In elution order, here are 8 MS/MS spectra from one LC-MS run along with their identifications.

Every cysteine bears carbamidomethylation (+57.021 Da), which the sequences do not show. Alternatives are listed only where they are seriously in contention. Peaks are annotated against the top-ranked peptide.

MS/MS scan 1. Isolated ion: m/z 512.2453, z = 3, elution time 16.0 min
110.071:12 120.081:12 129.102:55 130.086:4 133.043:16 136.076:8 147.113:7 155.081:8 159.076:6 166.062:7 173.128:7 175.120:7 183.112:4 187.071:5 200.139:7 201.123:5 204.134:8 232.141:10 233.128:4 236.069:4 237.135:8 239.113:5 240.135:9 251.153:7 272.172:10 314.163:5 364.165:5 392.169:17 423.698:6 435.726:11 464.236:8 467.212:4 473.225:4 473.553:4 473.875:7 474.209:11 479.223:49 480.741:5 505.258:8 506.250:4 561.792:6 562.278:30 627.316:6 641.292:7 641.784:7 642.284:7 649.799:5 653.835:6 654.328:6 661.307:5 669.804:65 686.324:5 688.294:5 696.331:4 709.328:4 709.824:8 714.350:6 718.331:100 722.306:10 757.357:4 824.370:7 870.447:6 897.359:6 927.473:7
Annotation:
175.120 → y1 +R
232.141 → y2 +G
392.169 → y3 +C
505.258 → y4 +L
562.278 → y5 +G
722.306 → y6 +C
641.292 → y12^2
669.804 → y13^2 +G
718.331 → y14^2 +P
479.223 → y14^3
709.328 → y14-H2O^2
709.824 → y14-NH3^2
506.250 → prec-H2O^3
133.043 → Imm-C(cam)
Rank 1: VPGSRAASSCGLCGR, firm
Monoisotopic mass: 1533.7140 Da

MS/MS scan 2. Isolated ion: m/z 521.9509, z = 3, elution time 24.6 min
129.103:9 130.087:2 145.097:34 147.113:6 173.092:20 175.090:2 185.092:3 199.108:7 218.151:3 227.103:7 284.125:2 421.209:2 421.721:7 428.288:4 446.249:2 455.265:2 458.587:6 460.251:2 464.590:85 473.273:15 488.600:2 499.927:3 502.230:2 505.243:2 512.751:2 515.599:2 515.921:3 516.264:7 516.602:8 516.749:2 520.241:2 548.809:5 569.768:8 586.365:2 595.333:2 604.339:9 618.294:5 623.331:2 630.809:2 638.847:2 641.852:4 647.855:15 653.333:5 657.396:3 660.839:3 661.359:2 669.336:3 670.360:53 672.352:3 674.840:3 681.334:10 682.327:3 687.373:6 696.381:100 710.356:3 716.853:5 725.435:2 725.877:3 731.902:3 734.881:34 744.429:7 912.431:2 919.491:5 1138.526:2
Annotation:
147.113 → y1 +K
473.273 → y4 +PTQ
657.396 → y6 +AL
744.429 → y7 +S
604.339 → y11^2
647.855 → y12^2 +S
696.381 → y13^2 +P
464.590 → y13^3
731.902 → y14^2 +A
173.092 → b2 +TA
129.103 → y1-H2O
130.087 → y1-NH3
455.265 → y4-H2O
595.333 → y11-H2O^2
638.847 → y12-H2O^2
687.373 → y13-H2O^2
145.097 → a2
185.092 → int(PS)
199.108 → int(PT)
520.241 → int(PSSFT)
Rank 1: TAPSSFTKSALPTQK, firm
Monoisotopic mass: 1562.8304 Da

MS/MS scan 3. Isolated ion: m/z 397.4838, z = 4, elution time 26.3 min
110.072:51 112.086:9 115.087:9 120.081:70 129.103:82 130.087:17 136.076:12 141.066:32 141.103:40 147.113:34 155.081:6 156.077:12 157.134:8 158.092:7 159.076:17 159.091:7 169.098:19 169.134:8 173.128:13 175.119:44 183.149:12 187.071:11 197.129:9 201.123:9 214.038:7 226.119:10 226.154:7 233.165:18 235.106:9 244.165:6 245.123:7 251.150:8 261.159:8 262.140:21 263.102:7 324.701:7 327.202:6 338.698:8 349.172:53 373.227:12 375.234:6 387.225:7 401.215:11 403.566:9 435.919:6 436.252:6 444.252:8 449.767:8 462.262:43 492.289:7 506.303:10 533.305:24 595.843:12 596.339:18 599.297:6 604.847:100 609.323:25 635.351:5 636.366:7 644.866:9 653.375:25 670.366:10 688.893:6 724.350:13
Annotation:
175.119 → y1 +R
375.234 → y3 +LS
533.305 → y5 +AS
670.366 → y6 +H
604.847 → y11^2
403.566 → y11^3
653.375 → y12^2 +P
435.919 → y12^3
688.893 → y13^2 +A
158.092 → y1-NH3
245.123 → y2-NH3
595.843 → y11-H2O^2
596.339 → y11-NH3^2
644.866 → y12-NH3^2
183.149 → a2
110.072 → Imm-H
112.086 → Imm-R-NH3
436.252 → y12^3+i
Rank 1: LPAPPARTLHASLSR, firm
Monoisotopic mass: 1585.9053 Da

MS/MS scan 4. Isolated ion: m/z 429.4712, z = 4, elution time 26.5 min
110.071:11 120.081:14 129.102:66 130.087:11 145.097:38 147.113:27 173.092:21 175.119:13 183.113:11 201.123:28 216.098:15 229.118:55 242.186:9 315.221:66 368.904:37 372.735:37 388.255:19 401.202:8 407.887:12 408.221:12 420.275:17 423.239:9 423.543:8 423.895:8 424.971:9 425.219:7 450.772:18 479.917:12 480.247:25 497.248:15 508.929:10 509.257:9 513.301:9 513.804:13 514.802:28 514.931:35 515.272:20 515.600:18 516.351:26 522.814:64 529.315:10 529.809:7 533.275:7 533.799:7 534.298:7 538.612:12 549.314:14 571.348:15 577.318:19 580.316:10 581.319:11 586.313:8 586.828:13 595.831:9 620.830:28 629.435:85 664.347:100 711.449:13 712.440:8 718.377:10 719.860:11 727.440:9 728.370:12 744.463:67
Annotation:
175.119 → y1 +R
533.799 → y8^2
577.318 → y9^2 +S
620.830 → y10^2 +S
664.347 → y11^2 +S
728.370 → y12^2 +Q
514.931 → y13^3 +S
538.612 → y14^3 +A
173.092 → b2 +TA
513.301 → y4-NH3
719.860 → y12-NH3^2
145.097 → a2
424.971 → prec-H2O^4
425.219 → prec-NH3^4
110.071 → Imm-H
534.298 → y8^2+i
Rank 1: TASQSSSHRGWEILR, firm
Monoisotopic mass: 1713.8547 Da

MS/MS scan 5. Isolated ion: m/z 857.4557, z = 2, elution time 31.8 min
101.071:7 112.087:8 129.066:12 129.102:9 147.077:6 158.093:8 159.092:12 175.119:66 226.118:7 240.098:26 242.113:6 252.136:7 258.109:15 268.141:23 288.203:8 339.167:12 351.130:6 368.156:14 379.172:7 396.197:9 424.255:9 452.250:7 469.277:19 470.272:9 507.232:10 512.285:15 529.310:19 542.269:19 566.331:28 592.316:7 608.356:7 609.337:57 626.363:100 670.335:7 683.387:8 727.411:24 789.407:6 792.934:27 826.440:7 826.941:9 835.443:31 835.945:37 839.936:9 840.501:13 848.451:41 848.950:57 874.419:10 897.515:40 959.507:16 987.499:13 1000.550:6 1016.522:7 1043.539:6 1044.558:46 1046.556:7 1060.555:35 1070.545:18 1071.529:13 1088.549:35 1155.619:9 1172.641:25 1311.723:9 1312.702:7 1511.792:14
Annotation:
175.119 → y1 +R
288.203 → y2 +L
529.310 → y5 +PGS
626.363 → y6 +P
727.411 → y7 +T
840.501 → y8 +L
897.515 → y9 +G
1172.641 → y11 +QF
792.934 → y14^2 +QQR
258.109 → b2 +EQ
542.269 → b4 +QR
874.419 → b7 +QFG
987.499 → b8 +L
1088.549 → b9 +T
158.093 → y1-NH3
512.285 → y5-NH3
608.356 → y6-H2O
609.337 → y6-NH3
1155.619 → y11-NH3
1311.723 → y12-NH3
240.098 → b2-H2O
368.156 → b3-H2O
1070.545 → b9-H2O
1071.529 → b9-NH3
959.507 → a8
1060.555 → a9
848.451 → prec-H2O^2
848.950 → prec-NH3^2
242.113 → int(PGS)
252.136 → int(PPG)
339.167 → int(PPGS)
452.250 → int(PPGSL)
101.071 → Imm-Q
112.087 → Imm-R-NH3
Rank 1: EQQRQFGLTPPGSLR, firm
Monoisotopic mass: 1712.8958 Da

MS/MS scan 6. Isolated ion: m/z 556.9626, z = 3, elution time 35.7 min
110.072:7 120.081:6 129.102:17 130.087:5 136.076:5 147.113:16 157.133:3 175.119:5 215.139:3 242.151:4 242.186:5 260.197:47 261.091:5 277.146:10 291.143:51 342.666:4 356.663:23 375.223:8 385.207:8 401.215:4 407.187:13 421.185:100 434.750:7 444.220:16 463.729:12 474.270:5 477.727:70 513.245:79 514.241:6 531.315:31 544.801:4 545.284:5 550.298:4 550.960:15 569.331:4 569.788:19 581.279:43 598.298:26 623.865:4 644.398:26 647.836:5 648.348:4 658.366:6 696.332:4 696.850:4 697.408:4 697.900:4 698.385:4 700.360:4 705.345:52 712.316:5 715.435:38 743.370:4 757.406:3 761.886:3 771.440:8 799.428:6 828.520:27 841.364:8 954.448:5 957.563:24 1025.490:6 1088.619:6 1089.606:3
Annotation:
147.113 → y1 +K
260.197 → y2 +L
375.223 → y3 +D
531.315 → y5 +GV
644.398 → y6 +L
715.435 → y7 +A
828.520 → y8 +L
957.563 → y9 +E
544.801 → y10^2 +M
444.220 → b4
581.279 → b5 +H
291.143 → b5^2
712.316 → b6 +M
356.663 → b6^2
841.364 → b7 +E
421.185 → b7^2
954.448 → b8 +L
477.727 → b8^2
1025.490 → b9 +A
513.245 → b9^2
569.788 → b10^2 +L
598.298 → b11^2 +G
647.836 → b12^2 +V
705.345 → b13^2 +D
761.886 → b14^2 +L
129.102 → y1-H2O
130.087 → y1-NH3
242.186 → y2-H2O
550.960 → prec-H2O^3
242.151 → int(ALG)
261.091 → int(ME)
385.207 → int(LGVD)
110.072 → Imm-H
Rank 1: RASEHMELALGVDLK, firm
Monoisotopic mass: 1667.8665 Da

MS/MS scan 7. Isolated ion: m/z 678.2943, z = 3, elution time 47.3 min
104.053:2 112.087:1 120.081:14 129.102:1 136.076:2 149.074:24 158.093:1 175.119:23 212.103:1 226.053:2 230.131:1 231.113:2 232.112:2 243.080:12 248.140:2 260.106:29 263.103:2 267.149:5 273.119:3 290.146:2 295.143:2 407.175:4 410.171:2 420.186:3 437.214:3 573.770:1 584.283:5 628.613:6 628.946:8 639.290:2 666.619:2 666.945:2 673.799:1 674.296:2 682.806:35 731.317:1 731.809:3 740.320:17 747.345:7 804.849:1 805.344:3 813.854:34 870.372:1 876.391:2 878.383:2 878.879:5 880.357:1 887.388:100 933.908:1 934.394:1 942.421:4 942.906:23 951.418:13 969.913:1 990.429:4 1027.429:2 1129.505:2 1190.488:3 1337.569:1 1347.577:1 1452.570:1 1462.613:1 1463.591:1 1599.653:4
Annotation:
175.119 → y1 +R
290.146 → y2 +D
437.214 → y3 +F
584.283 → y4 +F
747.345 → y5 +Y
876.391 → y6 +E
990.429 → y7 +N
573.770 → y8^2 +R
639.290 → y9^2 +M
682.806 → y10^2 +S
740.320 → y11^2 +D
813.854 → y12^2 +F
887.388 → y13^2 +F
951.418 → y14^2 +Q
260.106 → b2 +MQ
407.175 → b3 +F
158.093 → y1-NH3
273.119 → y2-NH3
420.186 → y3-NH3
1129.505 → y8-NH3
1347.577 → y10-NH3
673.799 → y10-H2O^2
674.296 → y10-NH3^2
1462.613 → y11-NH3
731.317 → y11-H2O^2
731.809 → y11-NH3^2
804.849 → y12-H2O^2
805.344 → y12-NH3^2
878.383 → y13-H2O^2
878.879 → y13-NH3^2
942.421 → y14-H2O^2
942.906 → y14-NH3^2
243.080 → b2-NH3
232.112 → a2
263.103 → int(FD)
267.149 → int(FF-CO)
295.143 → int(FF)
410.171 → int(FFD)
104.053 → Imm-M
112.087 → Imm-R-NH3
120.081 → Imm-F
136.076 → Imm-Y
Rank 1: MQFFDSMRNEYFFDR, firm
Monoisotopic mass: 2031.8608 Da

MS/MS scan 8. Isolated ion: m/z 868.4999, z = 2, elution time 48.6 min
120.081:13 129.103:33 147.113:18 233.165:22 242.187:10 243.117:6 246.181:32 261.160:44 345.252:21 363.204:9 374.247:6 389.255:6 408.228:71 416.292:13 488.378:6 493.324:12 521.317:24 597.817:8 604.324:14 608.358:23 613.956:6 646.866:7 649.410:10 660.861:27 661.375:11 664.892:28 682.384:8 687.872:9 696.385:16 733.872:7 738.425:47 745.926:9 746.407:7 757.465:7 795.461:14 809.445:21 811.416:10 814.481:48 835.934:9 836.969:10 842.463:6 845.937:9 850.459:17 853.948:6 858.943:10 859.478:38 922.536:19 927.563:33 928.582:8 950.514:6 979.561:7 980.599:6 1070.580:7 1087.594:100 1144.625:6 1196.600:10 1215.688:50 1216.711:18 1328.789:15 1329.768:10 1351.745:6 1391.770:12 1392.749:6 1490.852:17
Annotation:
147.113 → y1 +K
246.181 → y2 +V
345.252 → y3 +V
416.292 → y4 +A
757.465 → y7 +NNL
814.481 → y8 +G
927.563 → y9 +I
1087.594 → y10 +C
1215.688 → y11 +K
608.358 → y11^2
1328.789 → y12 +L
664.892 → y12^2
738.425 → y13^2 +F
261.160 → b2 +FL
408.228 → b3 +F
521.317 → b4 +L
649.410 → b5 +K
809.445 → b6 +C
922.536 → b7 +I
979.561 → b8 +G
604.324 → b10^2 +NN
660.861 → b11^2 +L
1391.770 → b12 +A
696.385 → b12^2
1490.852 → b13 +V
745.926 → b13^2
795.461 → b14^2 +V
129.103 → y1-H2O
1070.580 → y10-NH3
687.872 → b12-NH3^2
233.165 → a2
493.324 → a4
859.478 → prec-H2O^2
242.187 → int(LK)
374.247 → int(LFL)
389.255 → int(FLK)
120.081 → Imm-F
Rank 1: FLFLKCIGNNLAVVK, firm
Monoisotopic mass: 1734.9855 Da

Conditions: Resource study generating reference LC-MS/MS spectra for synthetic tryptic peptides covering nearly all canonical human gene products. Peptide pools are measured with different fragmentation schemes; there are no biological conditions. The sample: run type: standard. MS/MS fragmentation: HCD. The peptides are synthetic standards.